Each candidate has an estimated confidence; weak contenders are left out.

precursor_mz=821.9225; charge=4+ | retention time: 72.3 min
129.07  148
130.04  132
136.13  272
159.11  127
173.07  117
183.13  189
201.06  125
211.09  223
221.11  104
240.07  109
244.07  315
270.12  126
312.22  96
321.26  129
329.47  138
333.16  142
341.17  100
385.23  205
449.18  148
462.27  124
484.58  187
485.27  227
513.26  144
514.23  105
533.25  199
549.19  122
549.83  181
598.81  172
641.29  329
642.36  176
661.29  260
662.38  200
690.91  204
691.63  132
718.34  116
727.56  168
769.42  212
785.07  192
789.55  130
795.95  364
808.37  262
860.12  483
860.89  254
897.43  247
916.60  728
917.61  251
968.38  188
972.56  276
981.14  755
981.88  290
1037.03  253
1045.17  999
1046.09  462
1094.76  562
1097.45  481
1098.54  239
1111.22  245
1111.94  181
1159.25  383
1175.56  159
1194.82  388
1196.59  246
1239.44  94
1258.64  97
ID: RLGWQQQAEVQELQERLQQQFQAESAR
Confidence in the match: very high
PTMs: none; Formula: C140H222N46O46; Intensity explained: 64%; Bond coverage: 18 of 26; Protein: Microtubule-associated tumor suppressor candidate 2 homolog (Mtus2, Q3UHD3); Organism: Mus musculus; Observed mass: 3283.661 Da; Order not shown by the fragments: R1-L2, G3-W4, E15-Q18, S25-R27
Peak annotations:
- 1045.17: y17²⁺
- 981.14: y16²⁺
- 916.60: y15²⁺
- 1094.76: y18²⁺
- 860.12: y14²⁺
- 1097.45: b9
- 1194.82: y20²⁺
- 1159.25: y19²⁺
- 795.95: y13²⁺
- 641.29: b5
- 808.37: y7
- 661.29: y6
- 897.43: b7
- 1196.59: b10
- 1111.22: b18²⁺
- 1098.54: b9+i
- 769.42: b6
- 385.23: b6²⁺
- 533.25: y5
- 968.38: b8
- 642.36: b5+i
- 598.81: b10²⁺
- 727.56: b12²⁺
- 1175.56: y10-NH3 or b19²⁺
- 449.18: b7²⁺
- 129.07: a1
- 513.26: b4
- 333.16: y3
- 321.26: b5²⁺
- 159.11: W immonium
- 270.12: b2
- 462.27: y4
- 549.19: b9²⁺
- 1258.64: y21²⁺
- 1239.44: b20²⁺

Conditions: organism=Mus musculus. The sample: strain: Swiss; material: brain synaptic membrane fraction; time: postnatal day 15; extract: co-immunoprecipitation, on-bead tryptic digest. Digestion of the proteins employed trypsin. Instrument: Orbitrap Fusion (fragmentation by HCD). Fragments were measured at unit resolution, so match them within 0.5 m/z.